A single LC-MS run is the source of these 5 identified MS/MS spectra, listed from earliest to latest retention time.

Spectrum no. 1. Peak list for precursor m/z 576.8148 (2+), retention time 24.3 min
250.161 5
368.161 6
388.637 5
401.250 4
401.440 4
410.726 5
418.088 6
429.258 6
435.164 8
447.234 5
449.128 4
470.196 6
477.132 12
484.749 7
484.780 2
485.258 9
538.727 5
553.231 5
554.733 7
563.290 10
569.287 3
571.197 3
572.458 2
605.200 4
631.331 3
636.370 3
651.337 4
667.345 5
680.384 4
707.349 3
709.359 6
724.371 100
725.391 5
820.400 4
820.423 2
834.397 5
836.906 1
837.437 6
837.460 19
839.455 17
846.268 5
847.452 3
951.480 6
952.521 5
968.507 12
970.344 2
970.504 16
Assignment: AIMLGSNYKR
Confidence in the match: 90%
Calculated mass: 1151.6121 Da
Bond coverage: 4 of 9
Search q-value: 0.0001
Assignments:
- y5+, 667.35
- y6+, 724.37
- y7+, 837.46
- y8+, 968.51
- y8++, 484.75
- b4+, 429.26
- y4-NH3+, 563.29
- y6-NH3+, 707.35
- y7-NH3+, 820.42
- y7-NH3++, 410.73
- y8-NH3+, 951.48

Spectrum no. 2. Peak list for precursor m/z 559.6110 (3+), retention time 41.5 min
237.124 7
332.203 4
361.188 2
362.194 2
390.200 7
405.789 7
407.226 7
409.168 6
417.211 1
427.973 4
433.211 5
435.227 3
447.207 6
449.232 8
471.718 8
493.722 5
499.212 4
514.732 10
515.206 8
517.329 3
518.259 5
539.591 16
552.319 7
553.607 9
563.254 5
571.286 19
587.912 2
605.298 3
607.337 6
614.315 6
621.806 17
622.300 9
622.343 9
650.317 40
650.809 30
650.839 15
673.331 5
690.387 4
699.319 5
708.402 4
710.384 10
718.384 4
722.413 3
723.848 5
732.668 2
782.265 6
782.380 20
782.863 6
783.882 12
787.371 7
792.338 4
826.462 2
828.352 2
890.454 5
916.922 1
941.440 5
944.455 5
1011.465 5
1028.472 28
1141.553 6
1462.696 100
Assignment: LTYGTISLEHESNGR
Confidence in the match: 99%
Calculated mass: 1675.8166 Da
Bond coverage: 10 of 14
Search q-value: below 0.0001
Assignments:
- y4+, 433.21
- y6+, 699.32
- y7+, 828.35
- y8+, 941.44
- y9+, 1028.47
- y9++, 514.73
- y10+, 1141.55
- y10++, 571.29
- y11++, 621.81
- y12++, 650.32
- y13+, 1462.70
- y14++, 782.38
- b4+, 435.23
- y9-NH3+, 1011.47
- b4-H2O+, 417.21
- b5-H2O+, 518.26
- b7-H2O+, 718.38
- a4+, 407.23
- parent-H2O+++, 553.61

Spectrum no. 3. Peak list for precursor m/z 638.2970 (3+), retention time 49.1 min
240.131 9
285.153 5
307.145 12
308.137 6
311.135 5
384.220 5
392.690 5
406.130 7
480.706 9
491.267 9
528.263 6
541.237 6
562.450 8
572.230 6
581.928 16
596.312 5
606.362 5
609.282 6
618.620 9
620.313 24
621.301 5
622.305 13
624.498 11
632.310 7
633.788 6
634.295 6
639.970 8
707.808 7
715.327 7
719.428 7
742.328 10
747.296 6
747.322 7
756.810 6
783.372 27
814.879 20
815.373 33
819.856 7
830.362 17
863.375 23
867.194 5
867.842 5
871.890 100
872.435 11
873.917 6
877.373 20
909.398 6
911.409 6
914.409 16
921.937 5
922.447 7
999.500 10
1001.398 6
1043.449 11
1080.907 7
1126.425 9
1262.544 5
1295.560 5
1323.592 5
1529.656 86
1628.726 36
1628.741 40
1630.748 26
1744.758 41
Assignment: AVNVDNEKEMYEAIC(cam)K
Confidence in the match: 99%
Calculated mass: 1911.8706 Da
Bond coverage: 12 of 15
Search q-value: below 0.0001
Assignments:
- y2+, 307.15
- y4+, 491.27
- y5+, 620.31
- y6+, 783.37
- y7+, 914.41
- y8+, 1043.45
- y11++, 707.81
- y12+, 1529.66
- y13+, 1628.73
- y13++, 814.88
- y14++, 871.89
- b3+, 285.15
- b4+, 384.22
- b7+, 742.33
- b13++, 747.32
- y12-NH3++, 756.81
- y14-NH3++, 863.38
- y13++ isotope, 815.37

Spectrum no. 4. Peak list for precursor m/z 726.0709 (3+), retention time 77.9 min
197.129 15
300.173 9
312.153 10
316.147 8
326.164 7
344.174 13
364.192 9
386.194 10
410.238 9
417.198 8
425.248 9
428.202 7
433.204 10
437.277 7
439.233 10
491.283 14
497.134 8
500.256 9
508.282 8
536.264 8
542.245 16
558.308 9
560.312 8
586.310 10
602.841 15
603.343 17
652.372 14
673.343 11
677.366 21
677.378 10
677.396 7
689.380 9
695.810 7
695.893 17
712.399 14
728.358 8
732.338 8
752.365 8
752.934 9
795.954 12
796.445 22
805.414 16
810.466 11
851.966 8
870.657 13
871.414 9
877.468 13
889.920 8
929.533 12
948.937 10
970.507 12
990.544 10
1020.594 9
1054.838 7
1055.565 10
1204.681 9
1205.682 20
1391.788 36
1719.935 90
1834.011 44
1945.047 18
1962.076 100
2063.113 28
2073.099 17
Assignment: LTEIESLSVTLLAESVKSEK
Confidence in the match: 99%
Calculated mass: 2175.1886 Da
Bond coverage: 12 of 19
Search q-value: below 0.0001
Assignments:
- y4+, 491.28
- y6+, 677.38
- y8+, 877.47
- y8++, 439.23
- y9+, 990.54
- y11+, 1204.68
- y11++, 602.84
- y12++, 652.37
- y13++, 695.89
- y15++, 795.95
- y16+, 1719.94
- y18+, 1962.08
- y19+, 2063.11
- b5+, 586.31
- b6+, 673.34
- y16-NH3++, 851.97
- y18-NH3+, 1945.05
- b2-H2O+, 197.13
- b10-H2O+, 1055.57
- internal-ESLS, 417.20
- y11++ isotope, 603.34

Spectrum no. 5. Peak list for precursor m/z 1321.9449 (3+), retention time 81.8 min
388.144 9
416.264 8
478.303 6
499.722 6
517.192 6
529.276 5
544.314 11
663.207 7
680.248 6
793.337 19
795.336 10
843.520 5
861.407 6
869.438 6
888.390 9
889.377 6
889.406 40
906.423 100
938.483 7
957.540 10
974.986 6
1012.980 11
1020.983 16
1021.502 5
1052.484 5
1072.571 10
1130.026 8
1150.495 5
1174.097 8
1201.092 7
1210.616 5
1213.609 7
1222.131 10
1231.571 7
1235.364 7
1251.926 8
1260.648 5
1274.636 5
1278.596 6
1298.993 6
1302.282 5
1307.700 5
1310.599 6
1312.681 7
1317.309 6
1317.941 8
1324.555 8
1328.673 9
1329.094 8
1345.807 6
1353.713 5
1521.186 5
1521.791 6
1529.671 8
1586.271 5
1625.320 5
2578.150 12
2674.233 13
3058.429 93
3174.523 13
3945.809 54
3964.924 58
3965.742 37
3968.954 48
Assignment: NSGEEYLIPDATTNDFGVFGTANYEWDNSVIQAGLR
Confidence in the match: 90%
Calculated mass: 3962.8235 Da
Bond coverage: 12 of 35
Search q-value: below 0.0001
Assignments:
- y4+, 416.26
- y5+, 544.31
- y8+, 843.52
- y9+, 957.54
- y10+, 1072.57
- y18++, 1020.98
- y24+, 2674.23
- y28+, 3058.43
- y29++, 1586.27
- b4+, 388.14
- b5+, 517.19
- b6+, 680.25
- b7+, 793.34
- b8+, 906.42
- y23-NH3++, 1278.60
- y24-NH3++, 1329.09
- y28-NH3++, 1521.19
- b8-NH3+, 889.41

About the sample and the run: The sample material stems from Flavobacterium johnsoniae. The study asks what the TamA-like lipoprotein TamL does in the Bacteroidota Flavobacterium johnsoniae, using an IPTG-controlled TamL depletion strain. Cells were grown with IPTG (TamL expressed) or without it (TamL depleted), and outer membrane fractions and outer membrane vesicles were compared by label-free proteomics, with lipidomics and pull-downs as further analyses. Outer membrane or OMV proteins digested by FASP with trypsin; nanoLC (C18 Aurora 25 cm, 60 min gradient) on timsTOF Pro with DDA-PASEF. Conditions of this sample: medium: CYE medium. Enzyme: trypsin. The instrument used was timsTOF Pro.